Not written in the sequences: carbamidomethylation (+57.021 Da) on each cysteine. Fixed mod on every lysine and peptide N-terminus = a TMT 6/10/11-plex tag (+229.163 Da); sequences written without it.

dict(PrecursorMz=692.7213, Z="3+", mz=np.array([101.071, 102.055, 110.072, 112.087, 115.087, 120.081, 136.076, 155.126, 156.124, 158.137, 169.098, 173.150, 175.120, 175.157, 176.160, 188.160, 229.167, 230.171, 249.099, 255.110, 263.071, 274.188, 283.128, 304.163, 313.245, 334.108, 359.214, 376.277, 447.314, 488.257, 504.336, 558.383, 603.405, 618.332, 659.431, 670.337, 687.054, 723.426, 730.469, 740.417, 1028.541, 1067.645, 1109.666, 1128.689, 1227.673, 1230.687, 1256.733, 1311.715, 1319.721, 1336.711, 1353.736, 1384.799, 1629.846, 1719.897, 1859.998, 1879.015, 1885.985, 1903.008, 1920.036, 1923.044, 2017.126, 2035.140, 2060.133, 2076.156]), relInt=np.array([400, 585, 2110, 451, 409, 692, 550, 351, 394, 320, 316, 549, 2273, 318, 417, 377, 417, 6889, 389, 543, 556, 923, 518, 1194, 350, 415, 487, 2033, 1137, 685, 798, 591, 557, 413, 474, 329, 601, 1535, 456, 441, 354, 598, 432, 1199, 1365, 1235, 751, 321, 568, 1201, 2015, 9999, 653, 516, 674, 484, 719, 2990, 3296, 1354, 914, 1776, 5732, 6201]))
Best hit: EELRPVREDFEAK
P(correct): 99%
Modifications: only the fixed ones | Formula: C86[13C]8H152N22[15N]2O28 | Calculated monoisotopic mass: 2075.1417 Da | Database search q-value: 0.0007 | Protein: Bridging integrator 3 (BIN3, Q9NQY0) | Position in protein: 163-175 | Observed mass: 2075.142 Da | Residues whose order the peaks leave open: L3-R4, P5-R7, E8-D9, F10-E11
Peak identities: 102.055 = immonium E; 112.087 = immonium R-17; 120.081 = immonium F; 230.171 = tag ion; 359.214 = b1; 376.277 = y1; 447.314 = y2; 488.257 = b2; 687.054 = precursor-17^3; 723.426 = y4; 740.417 = b4-17; 1109.666 = b7; 1319.721 = y9; 1336.711 = b9-17; 1353.736 = b9; 1629.846 = b11; 2076.156 = precursor

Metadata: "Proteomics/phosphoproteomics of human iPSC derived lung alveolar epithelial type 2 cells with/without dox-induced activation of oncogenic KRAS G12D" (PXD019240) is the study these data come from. The sample material stems from Homo sapiens. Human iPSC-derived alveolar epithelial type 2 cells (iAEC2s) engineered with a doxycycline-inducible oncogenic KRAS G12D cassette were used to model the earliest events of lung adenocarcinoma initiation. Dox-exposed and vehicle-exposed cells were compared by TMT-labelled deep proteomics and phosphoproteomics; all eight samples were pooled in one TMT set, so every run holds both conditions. Experimental condition: strain: iPSC line with NKX2-1 GFP and SFTPC tdTomato reporters; material: iPSC-derived alveolar epithelial type 2 cells; genotype: doxycycline-inducible KRAS G12D in AAVS1; extract: whole proteome; tmt mix: doxycycline vs vehicle. Proteins were cut into peptides with trypsin. Mass spectrometer used: Q Exactive HF-X. These are deconvoluted peaks, so an ion of higher charge, the precursor included, can appear at its 1+ m/z.